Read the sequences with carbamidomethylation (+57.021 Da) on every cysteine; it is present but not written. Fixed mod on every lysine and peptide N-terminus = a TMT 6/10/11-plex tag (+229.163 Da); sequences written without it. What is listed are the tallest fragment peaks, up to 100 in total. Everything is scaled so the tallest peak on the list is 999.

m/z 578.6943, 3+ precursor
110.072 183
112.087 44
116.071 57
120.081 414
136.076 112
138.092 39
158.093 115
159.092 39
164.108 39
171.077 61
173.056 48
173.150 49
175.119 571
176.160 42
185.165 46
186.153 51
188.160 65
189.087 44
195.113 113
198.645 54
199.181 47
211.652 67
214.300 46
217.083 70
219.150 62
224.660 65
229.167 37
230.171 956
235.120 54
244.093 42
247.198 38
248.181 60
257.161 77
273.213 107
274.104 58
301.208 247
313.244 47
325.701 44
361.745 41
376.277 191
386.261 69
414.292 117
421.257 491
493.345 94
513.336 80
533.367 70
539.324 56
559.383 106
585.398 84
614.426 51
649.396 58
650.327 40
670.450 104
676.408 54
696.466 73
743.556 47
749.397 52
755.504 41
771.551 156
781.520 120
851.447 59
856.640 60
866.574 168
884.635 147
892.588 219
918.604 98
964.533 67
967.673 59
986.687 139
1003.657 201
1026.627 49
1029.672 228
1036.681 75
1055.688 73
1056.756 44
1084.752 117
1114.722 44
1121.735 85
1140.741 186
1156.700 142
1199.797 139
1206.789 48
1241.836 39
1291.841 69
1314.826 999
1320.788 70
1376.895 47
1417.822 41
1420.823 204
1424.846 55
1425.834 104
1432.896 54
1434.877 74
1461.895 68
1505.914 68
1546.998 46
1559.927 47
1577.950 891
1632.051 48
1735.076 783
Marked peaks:
175.12,y1
421.26,y3
650.33,y5
749.40,y6
1320.79,y9
301.21,b1
414.29,b2
771.55,b3
884.64,b4
493.35,b5++
1084.75,b6
158.09,y1-NH3
257.16,y2-NH3
967.67,b5-H2O
273.21,a1
743.56,a3
856.64,a4
1056.76,a6
112.09,imm R-NH3
120.08,imm F
230.17,tag ion
Sequence: AIKLTVNDFVR
Posterior probability: 0.99
Error: +0.3 ppm
Intensity explained: 32%
Cleavages seen: 8 of 10
Residues whose order the peaks leave open: N7-D8, F9-V10

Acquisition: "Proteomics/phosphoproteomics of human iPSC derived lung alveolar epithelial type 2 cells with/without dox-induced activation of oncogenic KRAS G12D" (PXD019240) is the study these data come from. The sample comes from Homo sapiens. Conditions of this sample: strain: iPSC line with NKX2-1 GFP and SFTPC tdTomato reporters; material: iPSC-derived alveolar epithelial type 2 cells; genotype: doxycycline-inducible KRAS G12D in AAVS1; extract: whole proteome; tmt mix: doxycycline vs vehicle. Proteolysis: trypsin. The mass spectrometer was Q Exactive HF-X. The software merged each recognised isotope cluster into one peak at charge 1.